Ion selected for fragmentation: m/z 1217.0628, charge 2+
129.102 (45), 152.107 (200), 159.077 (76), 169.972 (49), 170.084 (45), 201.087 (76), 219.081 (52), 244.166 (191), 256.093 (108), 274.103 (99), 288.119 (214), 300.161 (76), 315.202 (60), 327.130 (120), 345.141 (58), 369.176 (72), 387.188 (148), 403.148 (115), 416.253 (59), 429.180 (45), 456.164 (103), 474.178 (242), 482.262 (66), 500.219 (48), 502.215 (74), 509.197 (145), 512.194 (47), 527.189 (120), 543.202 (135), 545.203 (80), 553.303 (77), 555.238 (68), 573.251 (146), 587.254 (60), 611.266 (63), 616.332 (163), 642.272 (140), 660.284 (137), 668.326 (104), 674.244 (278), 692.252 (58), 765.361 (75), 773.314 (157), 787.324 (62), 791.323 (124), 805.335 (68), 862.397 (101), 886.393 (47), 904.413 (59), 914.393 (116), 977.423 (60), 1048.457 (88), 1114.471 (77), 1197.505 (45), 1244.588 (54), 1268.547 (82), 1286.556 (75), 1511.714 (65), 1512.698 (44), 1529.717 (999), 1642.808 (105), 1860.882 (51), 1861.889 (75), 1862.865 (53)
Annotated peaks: 129.102 y1-H2O, 159.077 a2, 201.087 internal AE, 219.081 internal SM, 244.166 y2, 256.093 b3-H2O, 274.103 b3, 288.119 internal SAE, 315.202 y3, 327.130 b4-H2O, 345.141 b4, 387.188 internal SAEV, 403.148 internal DSAE, 416.253 y4, 474.178 b5, 482.262 internal PSTK(cr), 555.238 b6-H2O, 573.251 b6, 616.332 y6, 642.272 b7-H2O, 660.284 b7, 668.326 internal PSTK(cr)AD, 765.361 y14++, 773.314 b8-H2O, 791.323 b8, 862.397 y8, 886.393 b9-H2O, 904.413 b9, 977.423 y9, 1048.457 y10, 1244.588 y11, 1511.714 y14-H2O, 1512.698 y14-NH3, 1529.717 y14, 1642.808 y15, 1860.882 y17, 1861.889 y17 13C
Plausible peptides:
1. ADSAEVSMIPSTK(cr)ADMDAETAPK - firm
Molecular formula: C101H165N25O40S2 | Monoisotopic mass: 2432.1087 Da | Precursor error: +1.0 ppm | Share of listed intensity explained: 66% | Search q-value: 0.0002 | Source protein: Probable transcriptional regulatory protein YebC (yebC, P67176) | Protein positions: 193-215 | Taxon: Escherichia coli | Precursor neutral mass: 2432.111 Da | Residues whose order the peaks leave open: A1-S3, P10-T12, M16-D17, A18-E19, P22-K23

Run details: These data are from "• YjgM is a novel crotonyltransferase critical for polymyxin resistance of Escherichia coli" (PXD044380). Organism(s): Escherichia coli. The study asks whether lysine crotonylation occurs in Escherichia coli and how the crotonyltransferase YjgM affects polymyxin resistance through crotonylation of PmrA. Crotonylated peptides were enriched from whole-cell protein digests and analysed by LC-MS/MS. Only one wild-type run is deposited here. Sample details: material: whole-cell protein; genotype: wild type; extract: crotonyl-lysine peptide enrichment. Proteins were proteolysed with trypsin. Mass spectrometer Q Exactive, fragmentation HCD.